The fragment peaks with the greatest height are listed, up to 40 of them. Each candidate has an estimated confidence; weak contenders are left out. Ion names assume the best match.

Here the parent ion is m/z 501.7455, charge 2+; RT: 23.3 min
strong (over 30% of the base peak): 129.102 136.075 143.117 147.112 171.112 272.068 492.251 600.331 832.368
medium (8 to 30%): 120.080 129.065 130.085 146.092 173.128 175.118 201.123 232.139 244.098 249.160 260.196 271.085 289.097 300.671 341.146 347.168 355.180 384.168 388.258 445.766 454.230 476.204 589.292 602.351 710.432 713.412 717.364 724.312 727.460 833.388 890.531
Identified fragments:
mz,ion
175.118,y1
232.139,y2
347.168,y3
476.204,y4
589.292,y5
717.364,y6
832.368,y7
171.112,b2
143.117,a2
Top candidate: GLDQLEDGR [confident]
Mods: none | Formula: C40H67N13O17 | Theoretical neutral mass: 1001.4778 Da | Intensity explained: 28% | Source protein: DNA repair and recombination protein RAD54-like (rad-54.b, Q9U2S8) | Location: 71-79 | Observed mass: 1001.476 Da

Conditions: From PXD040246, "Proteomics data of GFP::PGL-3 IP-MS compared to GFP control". The sample was prepared from Caenorhabditis elegans. Conditions of this sample: material: embryos; treatment: heat stress (26 °C); extract: GFP-Trap immunoprecipitation. Digestion was done with trypsin. Peptides were fragmented with HCD and the spectra were recorded on Orbitrap Exploris 480.